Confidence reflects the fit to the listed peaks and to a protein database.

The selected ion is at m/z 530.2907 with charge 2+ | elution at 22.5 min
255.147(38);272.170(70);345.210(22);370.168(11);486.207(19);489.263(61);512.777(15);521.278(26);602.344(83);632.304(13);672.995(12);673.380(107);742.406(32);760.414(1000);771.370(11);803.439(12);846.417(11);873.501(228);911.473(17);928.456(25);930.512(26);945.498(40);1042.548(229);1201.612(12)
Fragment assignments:
760.414  y8
873.501  y9
673.380  y7
602.344  y6
272.170  a2
489.263  y5
742.406  y8-H2O
345.210  y3
Candidates:
1) WISAISGPTK [high, 99%]
Molecular formula: C49H78N12O14
Precursor error: -8.7 ppm
Matched intensity: 76%
Bonds covered: 6 of 9
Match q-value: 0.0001
Protein: Proteasome subunit alpha type (PDIGIT_LOCUS14981, A0A9W4XX21)
Location: 244-253
Organism: Periconia digitata
Residues whose order the peaks leave open: S6-G7, P8-K10

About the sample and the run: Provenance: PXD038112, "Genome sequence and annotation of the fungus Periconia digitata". Taxon: Periconia digitata. Sample conditions: strain: Y3 (CNCM I-4278); material: mycelium. The peptides result from digestion with trypsin. Recorded on timsTOF Pro.